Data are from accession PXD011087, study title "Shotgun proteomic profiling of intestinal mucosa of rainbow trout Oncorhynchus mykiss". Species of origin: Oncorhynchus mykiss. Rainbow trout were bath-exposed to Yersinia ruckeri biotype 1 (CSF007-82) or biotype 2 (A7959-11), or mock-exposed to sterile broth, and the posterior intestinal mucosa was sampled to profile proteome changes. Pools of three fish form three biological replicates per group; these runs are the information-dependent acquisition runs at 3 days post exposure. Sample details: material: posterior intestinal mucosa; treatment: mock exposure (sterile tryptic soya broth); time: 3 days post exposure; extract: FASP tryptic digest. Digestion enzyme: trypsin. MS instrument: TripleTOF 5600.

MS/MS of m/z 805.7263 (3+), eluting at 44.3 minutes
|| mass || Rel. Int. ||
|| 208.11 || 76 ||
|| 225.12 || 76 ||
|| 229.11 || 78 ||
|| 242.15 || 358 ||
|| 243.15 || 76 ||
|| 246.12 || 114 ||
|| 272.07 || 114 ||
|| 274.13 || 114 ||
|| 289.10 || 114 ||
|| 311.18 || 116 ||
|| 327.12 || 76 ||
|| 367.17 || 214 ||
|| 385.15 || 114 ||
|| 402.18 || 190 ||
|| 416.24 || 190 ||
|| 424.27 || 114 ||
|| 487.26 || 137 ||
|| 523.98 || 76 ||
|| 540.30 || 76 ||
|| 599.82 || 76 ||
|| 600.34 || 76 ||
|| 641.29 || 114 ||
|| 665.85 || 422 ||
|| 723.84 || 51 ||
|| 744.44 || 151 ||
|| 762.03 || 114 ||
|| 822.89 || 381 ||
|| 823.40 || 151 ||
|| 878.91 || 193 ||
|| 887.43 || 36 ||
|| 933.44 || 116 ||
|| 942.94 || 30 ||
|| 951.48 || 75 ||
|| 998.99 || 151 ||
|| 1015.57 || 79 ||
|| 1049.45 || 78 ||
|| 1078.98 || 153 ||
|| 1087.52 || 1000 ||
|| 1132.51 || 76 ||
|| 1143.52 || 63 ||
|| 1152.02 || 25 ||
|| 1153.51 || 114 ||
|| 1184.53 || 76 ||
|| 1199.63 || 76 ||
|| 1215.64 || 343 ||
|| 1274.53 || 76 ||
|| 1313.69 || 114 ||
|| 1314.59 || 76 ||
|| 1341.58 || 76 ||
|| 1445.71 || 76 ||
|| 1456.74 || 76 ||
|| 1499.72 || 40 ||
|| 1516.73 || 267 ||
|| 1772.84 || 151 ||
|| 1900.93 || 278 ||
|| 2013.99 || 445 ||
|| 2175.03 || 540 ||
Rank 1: IQC(cam)LQQQADDAEDRTQVLQR 99%
Modifications: carbamidomethylation on C3 | Mass error: -1.6 ppm | Share of listed intensity explained: 50% | Backbone bonds with an ion: 11 of 19 | Stretches of unproven order: I1-Q2, A11-E12, D13-R14, T15-R20
Peak labels: y(18)^2 at 1087.52, y(17) at 2013.99, y(11)^2 at 665.85, y(14)^2 at 822.89, b(2) at 242.15, y(10) at 1215.64, y(16) at 1900.93, y(13) at 1516.73, b(3) at 402.18, y(6) at 744.44, y(17)-17^2 at 998.99, y(15) at 1772.84, b(3)-17 at 385.15, y(8) at 1015.57, y(12) at 1445.71, y(13)-17 at 1499.72